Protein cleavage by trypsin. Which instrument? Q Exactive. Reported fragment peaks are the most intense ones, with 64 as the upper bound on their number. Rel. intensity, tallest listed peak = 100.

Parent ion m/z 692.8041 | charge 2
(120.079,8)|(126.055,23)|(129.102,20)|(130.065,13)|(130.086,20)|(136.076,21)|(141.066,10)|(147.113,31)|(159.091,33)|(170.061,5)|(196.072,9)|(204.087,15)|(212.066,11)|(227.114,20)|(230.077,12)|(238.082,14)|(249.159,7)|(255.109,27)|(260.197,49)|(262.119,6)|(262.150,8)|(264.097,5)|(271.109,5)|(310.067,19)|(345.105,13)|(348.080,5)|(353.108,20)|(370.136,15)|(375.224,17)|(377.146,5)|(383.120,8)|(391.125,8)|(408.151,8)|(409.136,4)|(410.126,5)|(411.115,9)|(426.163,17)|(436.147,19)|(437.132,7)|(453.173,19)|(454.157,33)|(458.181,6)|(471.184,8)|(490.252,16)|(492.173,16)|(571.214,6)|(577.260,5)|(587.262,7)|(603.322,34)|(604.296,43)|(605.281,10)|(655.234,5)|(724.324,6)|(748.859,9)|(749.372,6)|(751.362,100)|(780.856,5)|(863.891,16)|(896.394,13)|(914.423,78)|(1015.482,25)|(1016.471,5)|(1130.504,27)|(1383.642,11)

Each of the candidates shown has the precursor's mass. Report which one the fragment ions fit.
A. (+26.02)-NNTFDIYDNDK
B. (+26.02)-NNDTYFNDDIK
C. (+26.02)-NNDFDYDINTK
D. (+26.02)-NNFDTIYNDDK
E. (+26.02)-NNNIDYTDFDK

The peptide is (+26.02)-NNDTYFNDDIK (B).

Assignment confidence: probable
Assignments: 120.079 is imm. F; 129.102 is y1-H2O+; 130.086 is y1-NH3+; 136.076 is imm. Y; 141.066 is b1+; 147.113 is y1+; 227.114 is a2+; 230.077 is int(ND); 238.082 is b2-NH3+; 255.109 is b2+; 260.197 is y2+; 262.119 is int(FN); 345.105 is int(NDD); 353.108 is b3-NH3+; 370.136 is b3+; 375.224 is y3+; 377.146 is int(FND); 453.173 is b4-H2O+; 454.157 is b4-NH3+; 471.184 is b4+; 490.252 is y4+; 492.173 is int(FNDD); 587.262 is y5-NH3+; 604.296 is y5+; 751.362 is y6+; 914.423 is y7+; 1015.482 is y8+; 1130.504 is y9+